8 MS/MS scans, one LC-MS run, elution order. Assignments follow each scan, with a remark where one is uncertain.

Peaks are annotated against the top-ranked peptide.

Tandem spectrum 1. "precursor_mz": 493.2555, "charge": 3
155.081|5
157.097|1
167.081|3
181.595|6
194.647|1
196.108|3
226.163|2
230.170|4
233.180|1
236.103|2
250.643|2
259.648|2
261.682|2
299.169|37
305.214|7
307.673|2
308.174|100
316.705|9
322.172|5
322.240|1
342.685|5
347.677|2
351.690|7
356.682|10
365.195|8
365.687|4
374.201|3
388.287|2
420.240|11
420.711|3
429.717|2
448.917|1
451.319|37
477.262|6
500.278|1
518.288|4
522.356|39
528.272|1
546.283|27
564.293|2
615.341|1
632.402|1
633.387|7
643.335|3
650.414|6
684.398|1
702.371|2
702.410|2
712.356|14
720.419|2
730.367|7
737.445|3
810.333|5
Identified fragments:
mz,ion
226.163,y1^2
261.682,y2^2
305.214,whole tag
420.240,b1
451.319,y1
477.262,b2
522.356,y2
546.283,b3-H3PO4
632.402,y3-H2O
633.387,y3-NH3
643.335,b4-H3PO4
650.414,y3
720.419,y4-NH3
730.367,b5-H3PO4
737.445,y4
810.333,b5-H2O
Sequences that fit: {"[TMTpro]-DGS[Phospho]PSQAK[TMTpro]": "almost certain"}
Formula: C47[13C]14H103N12[15N]4O23P
Error: -1.6 ppm
Share of listed intensity explained: 39%
Cleavages seen: 6 of 7
From protein: Ribosome-binding protein 1 (Rrbp1, Q99PL5)
Residues: 784-791

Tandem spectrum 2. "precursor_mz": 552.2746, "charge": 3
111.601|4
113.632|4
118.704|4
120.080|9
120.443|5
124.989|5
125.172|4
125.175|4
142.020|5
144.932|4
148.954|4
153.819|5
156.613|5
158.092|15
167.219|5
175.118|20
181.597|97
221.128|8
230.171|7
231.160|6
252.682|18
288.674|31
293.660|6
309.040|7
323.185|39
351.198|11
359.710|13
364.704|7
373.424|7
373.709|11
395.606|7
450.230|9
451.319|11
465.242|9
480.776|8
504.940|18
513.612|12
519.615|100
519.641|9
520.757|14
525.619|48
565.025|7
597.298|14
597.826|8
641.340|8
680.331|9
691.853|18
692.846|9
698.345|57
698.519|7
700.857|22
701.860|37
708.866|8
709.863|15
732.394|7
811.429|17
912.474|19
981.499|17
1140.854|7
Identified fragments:
mz,ion
120.080,Imm-F
158.092,y1-NH3
175.118,y1
231.160,b1^2
288.674,b2^2
323.185,b3-H3PO4^2
373.709,b4-H3PO4^2
450.230,y4
480.776,b6-H3PO4^2
519.615,precursor-H3PO4^3
520.757,b6-H2O^2
597.298,y5
597.826,b8-H3PO4^2
641.340,b9-H3PO4^2
680.331,y6-H2O
698.345,y6
811.429,y7
912.474,y8
981.499,y9-H3PO4
Sequences that fit: {"[TMTpro]-RDS[Phospho]TITFSSTR": "almost certain"}
Formula: C60[13C]7H113N18[15N]2O26P
Error: -1.7 ppm
Share of listed intensity explained: 46%
Cleavages seen: 8 of 10
From protein: Trafficking protein, kinesin binding 2 (Trak2, Q6P9N8)
Residues: 727-737

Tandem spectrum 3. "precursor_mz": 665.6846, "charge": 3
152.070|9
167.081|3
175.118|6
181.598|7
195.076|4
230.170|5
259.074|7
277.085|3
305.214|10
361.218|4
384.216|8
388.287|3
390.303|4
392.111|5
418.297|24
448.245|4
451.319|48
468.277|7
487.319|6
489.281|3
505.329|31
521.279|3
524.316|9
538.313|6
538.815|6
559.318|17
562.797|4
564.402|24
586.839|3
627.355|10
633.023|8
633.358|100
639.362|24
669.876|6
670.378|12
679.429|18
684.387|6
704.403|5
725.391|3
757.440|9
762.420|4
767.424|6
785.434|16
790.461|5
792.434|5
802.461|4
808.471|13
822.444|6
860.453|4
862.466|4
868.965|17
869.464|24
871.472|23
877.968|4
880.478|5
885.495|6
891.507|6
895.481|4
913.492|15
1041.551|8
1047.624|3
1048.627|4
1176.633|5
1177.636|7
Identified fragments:
mz,ion
175.118,y1
305.214,whole tag
361.218,b3^2
468.277,b1
538.313,b7^2
538.815,b7^2 13C
559.318,y5
586.839,b8^2
633.023,precursor-H3PO4^3
669.876,b10-H3PO4^2
704.403,b3-NH3
725.391,y7-H3PO4
822.444,y8-H3PO4
1176.633,y12-H3PO4
1177.636,y12-H3PO4 13C
Sequences that fit: {"[TMTpro]-YPRPASVPPS[Phospho]PSLSR": "highly likely"}
Formula: C80[13C]7H141N22[15N]2O27P
Error: +0.4 ppm
Share of listed intensity explained: 15%
Cleavages seen: 6 of 14
From protein: Glycogen [starch] synthase, muscle (Gys1, Q9Z1E4)
Residues: 636-650

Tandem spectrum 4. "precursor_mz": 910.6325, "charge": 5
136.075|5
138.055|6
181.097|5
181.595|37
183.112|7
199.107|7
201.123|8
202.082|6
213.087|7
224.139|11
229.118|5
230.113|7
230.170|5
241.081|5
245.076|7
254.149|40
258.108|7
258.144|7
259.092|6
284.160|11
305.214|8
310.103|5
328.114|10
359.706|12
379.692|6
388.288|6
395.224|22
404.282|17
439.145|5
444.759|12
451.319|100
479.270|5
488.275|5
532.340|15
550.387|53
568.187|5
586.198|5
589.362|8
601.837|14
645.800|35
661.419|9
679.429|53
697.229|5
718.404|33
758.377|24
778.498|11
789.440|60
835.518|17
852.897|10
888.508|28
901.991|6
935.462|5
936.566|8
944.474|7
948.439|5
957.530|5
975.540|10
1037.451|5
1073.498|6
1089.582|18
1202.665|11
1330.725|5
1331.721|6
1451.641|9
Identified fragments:
mz,ion
181.097,internal-PT-H2O
183.112,internal-TV-H2O
199.107,internal-PT
201.123,internal-TV
202.082,internal-SN
229.118,internal-EV
230.113,internal-TQ
241.081,internal-EE-H2O
245.076,internal-DE
258.108,internal-QE
258.144,internal-AVS
259.092,internal-EE
305.214,whole tag
404.282,b1
451.319,y1
532.340,b2
550.387,y2
589.362,b3
661.419,y3-H2O
679.429,y3
718.404,b4
778.498,y4
789.440,b5
835.518,y5
888.508,b6
936.566,y6
957.530,b7-H2O
975.540,b7
1089.582,b8
1202.665,b9
1330.725,b10
1331.721,b10 13C
Sequences that fit: {"[TMTpro]-VQGEAVSNIQENTQT[Phospho]PTVQEESEEEEVDETGVEVK[TMTpro]": "about even", "[TMTpro]-VQGEAVSNIQENTQTPTVQEES[Phospho]EEEEVDETGVEVK[TMTpro]": "less likely", "[TMTpro]-VQGEAVSNIQENT[Phospho]QTPTVQEESEEEEVDETGVEVK[TMTpro]": "less likely", "[TMTpro]-VQGEAVSNIQENTQTPT[Phospho]VQEESEEEEVDETGVEVK[TMTpro]": "less likely"}
From protein: Nascent polypeptide-associated complex subunit alpha (Naca, Q60817)
Residues: 145-179

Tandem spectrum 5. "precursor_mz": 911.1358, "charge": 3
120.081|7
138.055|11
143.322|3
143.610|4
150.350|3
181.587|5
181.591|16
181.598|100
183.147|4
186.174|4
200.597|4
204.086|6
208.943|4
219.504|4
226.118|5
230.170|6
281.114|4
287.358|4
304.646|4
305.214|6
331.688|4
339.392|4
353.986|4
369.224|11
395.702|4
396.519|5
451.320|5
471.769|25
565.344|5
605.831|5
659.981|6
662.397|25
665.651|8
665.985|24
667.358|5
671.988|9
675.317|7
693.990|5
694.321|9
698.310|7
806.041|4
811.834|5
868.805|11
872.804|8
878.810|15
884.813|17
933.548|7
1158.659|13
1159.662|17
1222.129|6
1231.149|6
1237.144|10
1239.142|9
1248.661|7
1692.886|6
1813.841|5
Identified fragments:
mz,ion
120.081,Imm-F
305.214,whole tag
369.224,y3
471.769,b6-H3PO4^2
565.344,y5
662.397,y6
933.548,y9
1158.659,y11
1159.662,y11 13C
Sequences that fit: {"[TMTpro]-VERPSS[Phospho]PFSMAPQASLPPVPPR": "more likely than not", "[TMTpro]-VERPS[Phospho]SPFSMAPQASLPPVPPR": "less likely"}
From protein: E3 ubiquitin-protein ligase CBL (Cbl, P22682)
Residues: 476-497

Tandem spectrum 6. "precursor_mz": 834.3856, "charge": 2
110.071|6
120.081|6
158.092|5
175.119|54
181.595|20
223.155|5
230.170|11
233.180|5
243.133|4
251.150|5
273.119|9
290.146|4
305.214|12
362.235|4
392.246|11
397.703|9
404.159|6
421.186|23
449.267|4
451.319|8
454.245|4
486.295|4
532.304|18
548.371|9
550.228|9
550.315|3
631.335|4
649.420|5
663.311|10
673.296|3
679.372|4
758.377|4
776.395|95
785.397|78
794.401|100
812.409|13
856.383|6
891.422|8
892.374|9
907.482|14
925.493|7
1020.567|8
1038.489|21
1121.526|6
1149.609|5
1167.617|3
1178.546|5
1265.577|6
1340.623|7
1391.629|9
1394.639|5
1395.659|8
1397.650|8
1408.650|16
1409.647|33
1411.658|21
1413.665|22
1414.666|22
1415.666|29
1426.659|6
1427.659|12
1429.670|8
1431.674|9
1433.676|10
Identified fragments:
mz,ion
120.081,Imm-F
158.092,y1-NH3
175.119,y1
243.133,internal-LE
273.119,y2-NH3
290.146,y2
305.214,whole tag
392.246,b1
404.159,y3-NH3
421.186,y3
449.267,b2
532.304,b3-H3PO4
550.228,y4
663.311,y5
679.372,b4-H3PO4
776.395,y6
785.397,precursor-H3PO4^2
794.401,b5-H3PO4
891.422,y7
892.374,b5
907.482,b6-H3PO4
1020.567,b7-H3PO4
1038.489,y8
1121.526,y9-H3PO4
1149.609,b8-H3PO4
1178.546,y10-H3PO4
Sequences that fit: {"[TMTpro]-SGT[Phospho]FDLLEMDR": "almost certain"}
Formula: C62[13C]7H112N15[15N]2O26PS
Error: -1.9 ppm
Share of listed intensity explained: 59%
Cleavages seen: 10 of 10
From protein: 4'-phosphopantetheine phosphatase (Pank4, Q80YV4)
Residues: 404-414

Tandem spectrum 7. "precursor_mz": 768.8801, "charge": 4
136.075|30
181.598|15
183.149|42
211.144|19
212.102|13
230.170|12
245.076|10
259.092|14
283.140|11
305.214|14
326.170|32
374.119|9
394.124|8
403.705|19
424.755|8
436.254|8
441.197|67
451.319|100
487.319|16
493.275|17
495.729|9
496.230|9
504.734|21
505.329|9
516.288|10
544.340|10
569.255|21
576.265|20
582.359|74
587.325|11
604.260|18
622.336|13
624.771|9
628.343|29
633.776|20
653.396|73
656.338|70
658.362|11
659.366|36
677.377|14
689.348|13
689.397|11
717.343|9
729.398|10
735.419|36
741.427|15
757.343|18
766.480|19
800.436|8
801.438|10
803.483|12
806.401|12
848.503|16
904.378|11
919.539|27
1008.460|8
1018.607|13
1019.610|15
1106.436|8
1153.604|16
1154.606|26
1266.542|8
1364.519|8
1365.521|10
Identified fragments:
mz,ion
136.075,Imm-Y
305.214,whole tag
326.170,internal-PID
374.119,internal-DEE
394.124,internal-DDY
441.197,internal-PIDD
451.319,y1
487.319,b2-H3PO4
544.340,b3-H3PO4
582.359,y2
604.260,internal-PIDDY
653.396,y3
659.366,b4-H3PO4
717.343,internal-PIDDYL
757.343,b4
766.480,y4
806.401,b5-H3PO4
904.378,b5
1008.460,b7-H3PO4
1106.436,b7
1266.542,b9-H3PO4
1364.519,b9
1365.521,b9 13C
Sequences that fit: {"[TMTpro]-S[Phospho]LGDM[Oxidation]SDEELLLPIDDYLAMK[TMTpro]": "almost certain"}
Formula: C119[13C]14H217N24[15N]4O47PS2
Error: -2.2 ppm
Share of listed intensity explained: 46%
Cleavages seen: 8 of 20
From protein: Titin (Ttn, A2ASS6)
Residues: 33875-33895

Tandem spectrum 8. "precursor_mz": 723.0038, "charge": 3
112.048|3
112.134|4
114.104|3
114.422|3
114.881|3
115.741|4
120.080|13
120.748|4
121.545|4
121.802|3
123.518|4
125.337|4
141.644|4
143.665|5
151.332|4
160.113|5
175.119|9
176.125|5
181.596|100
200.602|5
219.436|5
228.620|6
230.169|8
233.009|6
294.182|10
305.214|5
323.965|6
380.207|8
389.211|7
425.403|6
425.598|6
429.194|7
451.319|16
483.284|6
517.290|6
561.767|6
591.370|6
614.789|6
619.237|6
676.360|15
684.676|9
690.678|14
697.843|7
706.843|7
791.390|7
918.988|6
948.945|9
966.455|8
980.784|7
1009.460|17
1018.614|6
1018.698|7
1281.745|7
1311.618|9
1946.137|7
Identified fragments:
mz,ion
175.119,y1
294.182,b3-H3PO4^2
305.214,whole tag
380.207,b5-H3PO4^2
429.194,b5^2
676.360,y6
791.390,y7
1009.460,y9
Sequences that fit: {"[TMTpro]-RGS[Phospho]GDTSISMDTEASIR": "highly likely"}
Formula: C77[13C]7H145N24[15N]2O36PS
Error: -2.4 ppm
Share of listed intensity explained: 17%
Cleavages seen: 5 of 16
From protein: Leucine-rich repeat flightless-interacting protein 1 (Lrrfip1, Q3UZ39)
Residues: 86-102

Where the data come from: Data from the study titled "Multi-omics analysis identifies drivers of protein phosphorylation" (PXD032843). The sample was prepared from Mus musculus. The sample: strain: Collaborative Cross strains (mixed in multiplex); material: heart; treatment: fasted 6 hours; extract: Fe-NTA phosphopeptide enrichment; multiplexed samples: male and female mice of 58 Collaborative Cross strains plus pooled reference. The proteins underwent trypsin digestion. Fragmentation = HCD.